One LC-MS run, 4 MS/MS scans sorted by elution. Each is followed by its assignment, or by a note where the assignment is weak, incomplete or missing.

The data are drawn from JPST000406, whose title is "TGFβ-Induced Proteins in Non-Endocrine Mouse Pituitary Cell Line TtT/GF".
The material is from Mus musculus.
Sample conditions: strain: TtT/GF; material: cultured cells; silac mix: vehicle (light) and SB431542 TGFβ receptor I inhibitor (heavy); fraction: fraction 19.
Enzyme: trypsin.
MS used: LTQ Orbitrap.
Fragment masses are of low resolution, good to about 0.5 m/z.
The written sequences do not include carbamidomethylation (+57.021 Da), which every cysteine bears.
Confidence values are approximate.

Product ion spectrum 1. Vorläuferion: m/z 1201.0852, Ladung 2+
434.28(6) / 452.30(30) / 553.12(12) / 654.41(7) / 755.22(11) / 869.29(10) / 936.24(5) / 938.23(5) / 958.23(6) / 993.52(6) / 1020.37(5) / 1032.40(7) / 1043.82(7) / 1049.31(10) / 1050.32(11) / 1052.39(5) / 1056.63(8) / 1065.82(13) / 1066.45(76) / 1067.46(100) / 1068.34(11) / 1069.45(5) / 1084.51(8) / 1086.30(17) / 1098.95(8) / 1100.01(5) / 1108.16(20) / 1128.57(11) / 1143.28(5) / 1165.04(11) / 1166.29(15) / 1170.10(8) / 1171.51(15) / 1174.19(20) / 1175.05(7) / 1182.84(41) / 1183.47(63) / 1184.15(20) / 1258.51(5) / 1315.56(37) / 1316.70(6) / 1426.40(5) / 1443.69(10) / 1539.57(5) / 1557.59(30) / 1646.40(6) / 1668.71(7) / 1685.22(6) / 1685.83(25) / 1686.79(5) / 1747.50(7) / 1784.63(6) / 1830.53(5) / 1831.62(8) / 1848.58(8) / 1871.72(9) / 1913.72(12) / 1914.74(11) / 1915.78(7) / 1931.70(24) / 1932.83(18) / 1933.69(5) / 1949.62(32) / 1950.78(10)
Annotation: y4-H2O (434.28), y4 (452.30), y5 (553.12), y6 (654.41), y7 (755.22), y8 (869.29), y18^2 (936.24), b9 (958.23), y19^2 (993.52), y20^2 (1043.82), y10-H2O (1066.45), y10-NH3 (1067.46), y10 (1084.51), b10 (1086.30), y21-H2O^2 (1098.95), y21^2 (1108.16), b11 (1143.28), y11 (1171.51), y12 (1258.51), y13 (1315.56), y13 M+1 (1316.70), y14-NH3 (1426.40), y14 (1443.69), y15-H2O (1539.57), y15 (1557.59), b16 (1646.40), y16-NH3 (1668.71), y16 (1685.83), y16 M+1 (1686.79), b17 (1747.50), y17 (1784.63), b18-H2O (1830.53), b18-NH3 (1831.62), b18 (1848.58), y18 (1871.72), b19-H2O (1931.70), b19-H2O M+1 (1932.83), b19 (1949.62), b19 M+1 (1950.78)
Sequences that fit:
- SVQTNSVQNQGSSSQNTTTPTTK[Label:13C(6)], high
Mods: a heavy SILAC label on K23; Intensity explained: 66%; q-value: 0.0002

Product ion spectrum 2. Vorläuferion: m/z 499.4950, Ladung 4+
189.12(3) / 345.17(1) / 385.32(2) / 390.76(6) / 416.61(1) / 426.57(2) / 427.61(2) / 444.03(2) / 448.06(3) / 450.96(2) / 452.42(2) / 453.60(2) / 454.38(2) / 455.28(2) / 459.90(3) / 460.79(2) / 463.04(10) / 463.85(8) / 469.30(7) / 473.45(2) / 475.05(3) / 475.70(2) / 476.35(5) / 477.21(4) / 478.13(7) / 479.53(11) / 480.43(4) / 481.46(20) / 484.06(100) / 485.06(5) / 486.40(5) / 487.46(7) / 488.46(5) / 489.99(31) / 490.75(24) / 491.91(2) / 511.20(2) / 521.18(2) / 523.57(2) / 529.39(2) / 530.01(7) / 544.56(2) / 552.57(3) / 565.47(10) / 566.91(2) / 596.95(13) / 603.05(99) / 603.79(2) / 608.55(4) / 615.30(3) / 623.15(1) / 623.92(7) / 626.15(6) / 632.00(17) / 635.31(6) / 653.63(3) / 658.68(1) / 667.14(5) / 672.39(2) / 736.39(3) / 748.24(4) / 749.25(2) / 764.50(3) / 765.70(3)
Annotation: b2 (189.12), b8^2 (469.30), y14^3 (565.47), y15^3 or y10^2 (603.05), b10^2 (608.55), y16^3 (632.00)
Sequences that fit:
- TSLR[Label:13C(6)]PQTFYDGSHCSAR[Label:13C(6)], high
Mods: a heavy SILAC label on R4 and a heavy SILAC label on R17; Intensity explained: 27%; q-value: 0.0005

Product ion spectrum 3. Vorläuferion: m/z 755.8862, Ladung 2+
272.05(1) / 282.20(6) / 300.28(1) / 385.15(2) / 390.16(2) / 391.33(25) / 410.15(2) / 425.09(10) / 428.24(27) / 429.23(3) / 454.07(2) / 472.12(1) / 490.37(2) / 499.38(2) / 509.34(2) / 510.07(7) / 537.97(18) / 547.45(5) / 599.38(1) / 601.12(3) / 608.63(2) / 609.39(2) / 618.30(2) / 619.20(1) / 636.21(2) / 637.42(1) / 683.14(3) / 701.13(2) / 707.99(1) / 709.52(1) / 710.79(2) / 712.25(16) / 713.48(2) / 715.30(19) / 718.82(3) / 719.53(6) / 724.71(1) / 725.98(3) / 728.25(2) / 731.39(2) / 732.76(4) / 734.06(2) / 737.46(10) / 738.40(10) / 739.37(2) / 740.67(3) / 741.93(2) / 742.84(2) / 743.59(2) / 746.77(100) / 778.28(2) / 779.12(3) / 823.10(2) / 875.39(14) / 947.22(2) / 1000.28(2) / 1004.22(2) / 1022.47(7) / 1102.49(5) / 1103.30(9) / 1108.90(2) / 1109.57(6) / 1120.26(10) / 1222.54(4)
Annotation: b3-NH3 (385.15), y3 (391.33), y4 (490.37), y5 (547.45), y7 (715.30), parent-H2O^2 (746.77), b6-NH3 (779.12), y8 (875.39), b9-NH3 (1004.22), y9 (1022.47), b10-H2O (1102.49), b10-NH3 (1103.30), y10 (1109.57), b10 (1120.26), y11 (1222.54)
Sequences that fit:
- QCLSFCPAGVPIR[Label:13C(6)], high
Mods: a heavy SILAC label on R13; Intensity explained: 53%; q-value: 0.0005

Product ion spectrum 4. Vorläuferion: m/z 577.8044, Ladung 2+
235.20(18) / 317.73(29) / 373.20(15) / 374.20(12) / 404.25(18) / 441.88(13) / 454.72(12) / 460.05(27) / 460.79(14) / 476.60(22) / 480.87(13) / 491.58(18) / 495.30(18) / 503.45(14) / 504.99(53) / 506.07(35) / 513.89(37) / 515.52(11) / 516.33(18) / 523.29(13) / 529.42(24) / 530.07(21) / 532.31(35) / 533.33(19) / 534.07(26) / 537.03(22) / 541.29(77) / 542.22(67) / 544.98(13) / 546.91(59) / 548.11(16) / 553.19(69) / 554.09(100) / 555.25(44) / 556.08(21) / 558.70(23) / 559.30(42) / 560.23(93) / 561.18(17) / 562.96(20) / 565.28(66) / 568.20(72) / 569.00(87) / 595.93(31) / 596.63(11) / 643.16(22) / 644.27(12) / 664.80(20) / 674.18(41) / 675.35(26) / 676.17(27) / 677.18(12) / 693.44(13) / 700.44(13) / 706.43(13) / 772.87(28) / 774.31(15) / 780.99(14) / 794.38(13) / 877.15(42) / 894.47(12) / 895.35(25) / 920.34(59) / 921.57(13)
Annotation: y2-NH3 (235.20), parent-H2O^2 (569.00), b6 (643.16), b6 M+1 (644.27), b7 (774.31), y8 (894.47)
Sequences that fit:
- LFLPDGMEAR[Label:13C(6)], low
- YAFVNWINK, very low
The fragments do not clearly separate these candidates.